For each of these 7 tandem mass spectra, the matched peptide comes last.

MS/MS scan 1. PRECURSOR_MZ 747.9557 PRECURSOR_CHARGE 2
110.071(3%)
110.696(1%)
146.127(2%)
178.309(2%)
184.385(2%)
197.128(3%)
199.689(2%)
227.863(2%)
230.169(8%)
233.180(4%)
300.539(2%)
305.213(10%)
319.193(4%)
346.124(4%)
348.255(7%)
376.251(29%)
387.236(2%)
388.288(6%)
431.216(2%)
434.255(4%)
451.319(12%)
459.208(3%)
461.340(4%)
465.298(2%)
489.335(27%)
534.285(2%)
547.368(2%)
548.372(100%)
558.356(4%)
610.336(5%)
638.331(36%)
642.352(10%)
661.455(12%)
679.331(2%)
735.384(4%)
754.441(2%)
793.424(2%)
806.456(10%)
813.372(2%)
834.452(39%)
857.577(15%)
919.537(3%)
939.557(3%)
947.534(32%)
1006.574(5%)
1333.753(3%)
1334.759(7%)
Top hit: [+304.2071]-ALC[+45.9877]PVIPK[+304.2071] (prob. 0.90)
Measured neutral mass: 1493.897 Da
Labelled peaks: y1 +K[+304.2071] = 451.319, y2 +P = 548.372, y3 +I = 661.455, y5 +PV = 857.577, y6 +C[+45.9877] = 1006.574, b1 +[+304.2071]-A = 376.251, b2 +L = 489.335, b3 +C[+45.9877] = 638.331, b4 +P = 735.384, b5 +V = 834.452, b6 +I = 947.534, a1 = 348.255, a2 = 461.340, a3 = 610.336, a5 = 806.456, a6 = 919.537, int(PV) = 197.128, int(C[+45.9877]PV) = 346.124, int(LC[+45.9877]PV) = 459.208, cleaved tag = 305.213

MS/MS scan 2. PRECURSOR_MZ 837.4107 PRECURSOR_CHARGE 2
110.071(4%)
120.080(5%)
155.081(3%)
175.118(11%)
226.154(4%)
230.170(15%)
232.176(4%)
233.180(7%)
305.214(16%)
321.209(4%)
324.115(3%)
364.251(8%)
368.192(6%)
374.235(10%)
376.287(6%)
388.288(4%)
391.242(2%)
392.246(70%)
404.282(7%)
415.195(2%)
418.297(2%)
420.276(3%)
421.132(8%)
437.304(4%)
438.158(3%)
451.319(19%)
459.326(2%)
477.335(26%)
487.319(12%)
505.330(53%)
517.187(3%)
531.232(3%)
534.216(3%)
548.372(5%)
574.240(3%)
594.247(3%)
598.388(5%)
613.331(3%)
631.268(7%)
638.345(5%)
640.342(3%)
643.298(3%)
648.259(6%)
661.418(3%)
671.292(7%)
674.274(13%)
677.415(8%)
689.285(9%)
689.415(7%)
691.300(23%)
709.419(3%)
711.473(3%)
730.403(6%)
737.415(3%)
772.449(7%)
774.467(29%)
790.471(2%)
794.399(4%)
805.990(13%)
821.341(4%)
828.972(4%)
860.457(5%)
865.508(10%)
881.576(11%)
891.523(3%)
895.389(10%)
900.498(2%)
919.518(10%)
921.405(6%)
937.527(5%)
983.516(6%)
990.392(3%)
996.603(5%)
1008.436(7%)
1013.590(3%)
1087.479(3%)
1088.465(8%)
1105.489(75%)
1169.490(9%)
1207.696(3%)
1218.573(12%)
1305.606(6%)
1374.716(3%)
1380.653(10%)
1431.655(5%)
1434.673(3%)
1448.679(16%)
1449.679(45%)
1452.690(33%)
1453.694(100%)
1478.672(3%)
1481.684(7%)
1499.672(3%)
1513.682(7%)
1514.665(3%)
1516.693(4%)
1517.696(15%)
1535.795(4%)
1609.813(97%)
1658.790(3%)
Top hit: [+304.2071]-SIPSM[+15.9949]FPGVNC[+45.9877]R (prob. 0.90)
Measured neutral mass: 1672.807 Da
Labelled peaks: y1 +R = 175.118, y2 +C[+45.9877] = 324.115, y3 +N = 438.158, y5 +GV = 594.247, y6 +P = 691.300, y10 = 1169.490, b1 +[+304.2071]-S = 392.246, b2 +I = 505.330, b4 +PS = 689.415, b6 +M[+15.9949]F = 983.516, y3-17 = 421.132, y6-17 = 674.274, y7-17 = 821.341, y8-64 = 921.405, y9-64 = 1008.436, y10-64 = 1105.489, y11-64 = 1218.573, b2-18 = 487.319, b5-64 = 772.449, b6-64 = 919.518, b11-18 = 1481.684, a1 = 364.251, a2 = 477.335, a4 = 661.418, int(PGVN) = 368.192, int(PGVNC[+45.9877]) = 517.187, immonium F = 120.080, cleaved tag = 305.214

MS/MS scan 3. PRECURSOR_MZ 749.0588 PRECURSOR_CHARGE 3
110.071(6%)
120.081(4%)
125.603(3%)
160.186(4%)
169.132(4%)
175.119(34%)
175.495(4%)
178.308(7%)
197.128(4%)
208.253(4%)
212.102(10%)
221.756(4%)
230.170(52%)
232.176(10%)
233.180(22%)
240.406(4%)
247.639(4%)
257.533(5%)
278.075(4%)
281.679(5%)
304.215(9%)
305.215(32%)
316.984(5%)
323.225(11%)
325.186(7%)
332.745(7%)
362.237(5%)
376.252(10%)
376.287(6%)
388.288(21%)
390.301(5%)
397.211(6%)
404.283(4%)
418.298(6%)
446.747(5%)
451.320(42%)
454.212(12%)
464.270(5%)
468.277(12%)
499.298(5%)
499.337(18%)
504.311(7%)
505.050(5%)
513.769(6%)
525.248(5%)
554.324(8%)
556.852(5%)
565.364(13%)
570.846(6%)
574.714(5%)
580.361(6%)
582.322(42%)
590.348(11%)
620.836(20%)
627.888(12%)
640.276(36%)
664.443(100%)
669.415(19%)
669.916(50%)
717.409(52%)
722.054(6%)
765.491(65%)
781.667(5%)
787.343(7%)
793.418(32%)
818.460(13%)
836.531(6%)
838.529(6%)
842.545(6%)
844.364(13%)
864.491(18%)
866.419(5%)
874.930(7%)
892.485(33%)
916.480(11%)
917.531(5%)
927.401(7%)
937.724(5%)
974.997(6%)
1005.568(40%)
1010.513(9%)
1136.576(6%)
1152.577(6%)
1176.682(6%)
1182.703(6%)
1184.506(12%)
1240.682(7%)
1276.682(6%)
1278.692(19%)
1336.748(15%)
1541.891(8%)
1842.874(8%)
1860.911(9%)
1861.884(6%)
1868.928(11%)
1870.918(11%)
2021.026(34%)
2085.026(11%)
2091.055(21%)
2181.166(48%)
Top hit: [+304.2071]-C[+45.9877]ADFGM[+15.9949]AADK[+304.2071]NK[+304.2071] (prob. 0.90)
Measured neutral mass: 2244.155 Da
Labelled peaks: y1 +K[+304.2071] = 451.320, y2 +N = 565.364, y3^2 +K[+304.2071] = 499.337, y4^2 +D = 556.852, y6^2 +AA = 627.888, b1 +[+304.2071]-C[+45.9877] = 454.212, b2 +A = 525.248, b3 +D = 640.276, b4 +F = 787.343, b5 +G = 844.364, y9-64 = 1541.891, b6-64 = 927.401, b9-64 = 1184.506, immonium F = 120.081, cleaved tag = 305.215

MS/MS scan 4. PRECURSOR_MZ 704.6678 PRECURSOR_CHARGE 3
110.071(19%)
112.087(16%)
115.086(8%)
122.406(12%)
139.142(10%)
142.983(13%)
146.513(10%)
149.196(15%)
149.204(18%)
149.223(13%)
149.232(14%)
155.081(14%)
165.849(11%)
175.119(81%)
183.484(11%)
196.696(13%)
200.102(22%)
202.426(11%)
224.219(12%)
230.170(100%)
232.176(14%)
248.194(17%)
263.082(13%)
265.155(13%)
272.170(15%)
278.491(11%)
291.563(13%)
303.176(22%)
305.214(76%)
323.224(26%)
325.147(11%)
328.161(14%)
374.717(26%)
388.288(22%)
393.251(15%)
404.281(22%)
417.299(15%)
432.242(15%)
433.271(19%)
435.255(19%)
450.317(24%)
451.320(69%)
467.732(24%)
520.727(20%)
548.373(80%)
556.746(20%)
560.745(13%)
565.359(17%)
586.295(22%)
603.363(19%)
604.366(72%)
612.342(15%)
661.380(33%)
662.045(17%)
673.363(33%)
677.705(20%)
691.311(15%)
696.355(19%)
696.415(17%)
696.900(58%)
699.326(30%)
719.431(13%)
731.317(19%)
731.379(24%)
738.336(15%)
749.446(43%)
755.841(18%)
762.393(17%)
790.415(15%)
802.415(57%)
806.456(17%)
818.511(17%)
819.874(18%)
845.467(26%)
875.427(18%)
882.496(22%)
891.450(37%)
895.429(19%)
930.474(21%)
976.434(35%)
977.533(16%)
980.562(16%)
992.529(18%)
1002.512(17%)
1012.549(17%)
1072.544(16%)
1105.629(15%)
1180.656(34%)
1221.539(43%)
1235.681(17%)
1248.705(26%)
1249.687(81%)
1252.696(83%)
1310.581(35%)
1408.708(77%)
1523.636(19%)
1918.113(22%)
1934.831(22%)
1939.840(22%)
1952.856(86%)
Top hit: [+304.2071]-ERGEDC[+45.9877]AAQAQQATQR (prob. 0.90)
Measured neutral mass: 2110.982 Da
Labelled peaks: y1 +R = 175.119, y2 +Q = 303.176, y6 = 731.379, y7 +A = 802.415, y8 +Q = 930.474, y10 +AA = 1072.544, y11 +C[+45.9877] = 1221.539, b5 = 891.450, b6^2 +C[+45.9877] = 520.727, b9 +AAQ = 1310.581, b10^2 +A = 691.311, y5-17 = 586.295, immonium R-17 = 112.087, cleaved tag = 305.214

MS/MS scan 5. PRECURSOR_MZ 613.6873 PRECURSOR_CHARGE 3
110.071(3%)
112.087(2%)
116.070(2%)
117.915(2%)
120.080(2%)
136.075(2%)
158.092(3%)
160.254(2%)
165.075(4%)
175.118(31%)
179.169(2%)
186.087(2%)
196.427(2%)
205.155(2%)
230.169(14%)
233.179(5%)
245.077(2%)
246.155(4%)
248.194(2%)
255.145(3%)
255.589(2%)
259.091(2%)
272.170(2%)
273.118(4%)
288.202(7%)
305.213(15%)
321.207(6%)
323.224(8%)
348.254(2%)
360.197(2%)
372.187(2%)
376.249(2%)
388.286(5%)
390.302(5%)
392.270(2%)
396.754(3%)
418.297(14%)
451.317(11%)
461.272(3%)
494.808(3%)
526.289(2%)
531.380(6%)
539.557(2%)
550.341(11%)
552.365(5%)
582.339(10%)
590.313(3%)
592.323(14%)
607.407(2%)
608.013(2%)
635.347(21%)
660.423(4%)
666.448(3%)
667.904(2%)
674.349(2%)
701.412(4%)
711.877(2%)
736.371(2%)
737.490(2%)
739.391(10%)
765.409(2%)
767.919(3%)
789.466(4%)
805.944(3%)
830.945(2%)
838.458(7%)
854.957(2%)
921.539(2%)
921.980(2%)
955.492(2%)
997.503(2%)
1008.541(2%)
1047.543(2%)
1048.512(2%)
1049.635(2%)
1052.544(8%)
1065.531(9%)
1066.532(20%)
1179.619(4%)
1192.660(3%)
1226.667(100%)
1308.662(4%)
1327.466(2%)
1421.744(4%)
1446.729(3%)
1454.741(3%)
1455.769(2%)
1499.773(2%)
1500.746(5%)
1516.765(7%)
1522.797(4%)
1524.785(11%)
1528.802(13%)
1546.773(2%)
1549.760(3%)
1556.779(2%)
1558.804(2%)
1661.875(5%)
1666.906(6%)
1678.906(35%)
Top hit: (+304.21)-LLEEEEK(+304.21)NAR (prob. 0.99)
Chemical formula: C67[13C]14H137N17[15N]4O26
Measured neutral mass: 1838.040 Da
Labelled peaks: y1 +R = 175.118, y2 +A = 246.155, y3 +N = 360.197, y4^2 +K(+304.21) = 396.754, y5 +E = 921.539, y5^2 = 461.272, y7 +EE = 1179.619, y7^2 = 590.313, y8 +E = 1308.662, y9 +L = 1421.744, b1 +(+304.21)-L = 418.297, b2 +L = 531.380, b3 +E = 660.423, b4 +E = 789.466, b6 +EE = 1047.543, y1-17 = 158.092, a1 = 390.302, precursor-17^3 = 608.013, immonium R-17 = 112.087, cleaved tag = 305.213

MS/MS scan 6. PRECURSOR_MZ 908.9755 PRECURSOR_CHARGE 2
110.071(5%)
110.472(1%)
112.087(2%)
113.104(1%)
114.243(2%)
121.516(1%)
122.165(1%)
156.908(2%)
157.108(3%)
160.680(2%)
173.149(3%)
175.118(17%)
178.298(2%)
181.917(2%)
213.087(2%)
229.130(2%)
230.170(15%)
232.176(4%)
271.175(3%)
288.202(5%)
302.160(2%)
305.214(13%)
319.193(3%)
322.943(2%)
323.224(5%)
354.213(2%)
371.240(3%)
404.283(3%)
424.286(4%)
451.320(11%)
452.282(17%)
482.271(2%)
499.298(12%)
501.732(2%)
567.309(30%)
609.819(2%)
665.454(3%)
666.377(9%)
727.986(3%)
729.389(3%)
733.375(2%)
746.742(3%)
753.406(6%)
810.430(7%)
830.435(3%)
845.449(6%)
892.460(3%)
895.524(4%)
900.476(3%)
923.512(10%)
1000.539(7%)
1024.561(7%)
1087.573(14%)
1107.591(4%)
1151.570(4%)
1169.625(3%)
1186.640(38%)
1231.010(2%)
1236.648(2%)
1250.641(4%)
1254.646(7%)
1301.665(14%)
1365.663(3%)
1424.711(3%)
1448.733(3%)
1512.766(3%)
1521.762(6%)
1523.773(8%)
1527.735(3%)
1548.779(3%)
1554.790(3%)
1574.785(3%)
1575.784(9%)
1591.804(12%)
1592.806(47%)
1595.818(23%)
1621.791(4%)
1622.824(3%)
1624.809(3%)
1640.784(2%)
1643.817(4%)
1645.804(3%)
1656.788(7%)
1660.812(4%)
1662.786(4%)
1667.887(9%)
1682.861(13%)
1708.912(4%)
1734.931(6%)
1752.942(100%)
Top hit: (+304.21)-FDVSGLTTEQM(+15.99)LR (prob. 0.99)
Chemical formula: C72[13C]7H130N18[15N]2O26S
Measured neutral mass: 1815.936 Da
Labelled peaks: y1 +R = 175.118, y2 +L = 288.202, y10 = 1151.570, y11 +V = 1250.641, y12 +D = 1365.663, b1 +(+304.21)-F = 452.282, b2 +D = 567.309, b3 +V = 666.377, b4 +S = 753.406, b5 +G = 810.430, b6 +L = 923.512, b7 +T = 1024.561, b9 +TE = 1254.646, y1-18 = 157.108, y2-17 = 271.175, y3-64 = 371.240, y4-64 = 499.298, y6-64 = 729.389, y7-64 = 830.435, y9-64 = 1000.539, y10-64 = 1087.573, y11-64 = 1186.640, y12-64 = 1301.665, b8-18 = 1107.591, b9-18 = 1236.648, b12-18 = 1624.809, a1 = 424.286, a6 = 895.524, immonium R-17 = 112.087, cleaved tag = 305.214

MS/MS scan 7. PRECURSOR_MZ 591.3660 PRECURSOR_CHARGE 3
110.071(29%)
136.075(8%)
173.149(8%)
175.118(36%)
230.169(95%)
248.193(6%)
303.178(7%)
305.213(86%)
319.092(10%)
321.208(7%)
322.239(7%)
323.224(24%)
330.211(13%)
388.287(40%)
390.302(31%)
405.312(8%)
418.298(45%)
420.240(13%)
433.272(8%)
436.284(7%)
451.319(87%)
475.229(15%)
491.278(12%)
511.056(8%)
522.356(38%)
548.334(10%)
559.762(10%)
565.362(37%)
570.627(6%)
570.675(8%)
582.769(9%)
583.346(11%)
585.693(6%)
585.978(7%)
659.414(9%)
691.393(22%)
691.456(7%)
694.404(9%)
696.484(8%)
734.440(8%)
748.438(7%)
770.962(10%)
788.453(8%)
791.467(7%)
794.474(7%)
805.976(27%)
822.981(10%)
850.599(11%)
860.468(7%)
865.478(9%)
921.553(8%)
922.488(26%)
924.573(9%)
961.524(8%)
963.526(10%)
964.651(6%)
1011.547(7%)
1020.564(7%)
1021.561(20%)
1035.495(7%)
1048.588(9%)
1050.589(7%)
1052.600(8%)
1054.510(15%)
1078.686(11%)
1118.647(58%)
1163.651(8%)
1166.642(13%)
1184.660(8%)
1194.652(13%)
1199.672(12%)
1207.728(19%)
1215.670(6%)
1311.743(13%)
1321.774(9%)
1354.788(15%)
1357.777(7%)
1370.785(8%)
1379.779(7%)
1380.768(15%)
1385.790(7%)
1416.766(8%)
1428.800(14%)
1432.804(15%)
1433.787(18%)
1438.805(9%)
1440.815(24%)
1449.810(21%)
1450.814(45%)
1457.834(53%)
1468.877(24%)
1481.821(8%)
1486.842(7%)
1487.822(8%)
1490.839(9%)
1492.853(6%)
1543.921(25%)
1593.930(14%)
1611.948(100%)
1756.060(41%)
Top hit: (+304.21)-IK(+304.21)NNENK(+304.21) (prob. 0.99)
Chemical formula: C59[13C]21H137N15[15N]6O22
Measured neutral mass: 1771.076 Da
Labelled peaks: y1 +K(+304.21) = 451.319, y2 +N = 565.362, y3 +E = 694.404, y5 +NN = 922.488, y6 +K(+304.21) = 1354.788, b1 +(+304.21)-I = 418.298, b2 +K(+304.21) = 850.599, b4 +NN = 1078.686, b5 +E = 1207.728, b6 +N = 1321.774, y2-17 = 548.334, a1 = 390.302, precursor-17^3 = 585.693, cleaved tag = 305.213

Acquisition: The specimen is from Mus musculus. Digested with trypsin. Instrument for these spectra: Orbitrap Fusion Lumos.